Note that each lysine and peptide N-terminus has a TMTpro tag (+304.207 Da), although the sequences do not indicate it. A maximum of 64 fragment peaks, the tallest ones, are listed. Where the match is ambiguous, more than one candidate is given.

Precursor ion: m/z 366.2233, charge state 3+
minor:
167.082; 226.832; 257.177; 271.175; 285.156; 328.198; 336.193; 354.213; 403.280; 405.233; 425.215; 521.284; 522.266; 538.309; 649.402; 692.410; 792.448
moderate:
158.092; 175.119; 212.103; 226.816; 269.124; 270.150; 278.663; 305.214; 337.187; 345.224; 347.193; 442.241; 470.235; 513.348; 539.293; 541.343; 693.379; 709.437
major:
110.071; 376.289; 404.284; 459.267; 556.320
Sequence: VHPNGIR
ID confidence: 99%
Modifications: only the fixed ones | Formula: C42[13C]7H82N14[15N]2O12 | Theoretical neutral mass: 1095.6474 Da | Precursor error: +0.6 ppm | Matched intensity: 88% | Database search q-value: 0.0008 | Measured neutral mass: 1095.648 Da | Order taken from the database: none
Peak annotations: Imm-H = 110.07 | y1-NH3 = 158.09 | y1 = 175.12 | int. PN = 212.10 | int. PNG = 269.12 | y5-NH3 2+ = 270.15 | b2 2+ = 271.18 | y5 2+ = 278.66 | int. NGI = 285.16 | cleaved tag = 305.21 | y3-NH3 = 328.20 | y3 = 345.22 | y6 2+ = 347.19 | a1 = 376.29 | b1 = 404.28 | b5 2+ = 405.23 | y4-NH3 = 442.24 | y4 = 459.27 | a2 = 513.35 | y5-NH3 = 539.29 | b2 = 541.34 | y5 = 556.32 | y6 = 693.38

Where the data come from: The proteins were cleaved with trypsin. Which instrument? Orbitrap Fusion Lumos.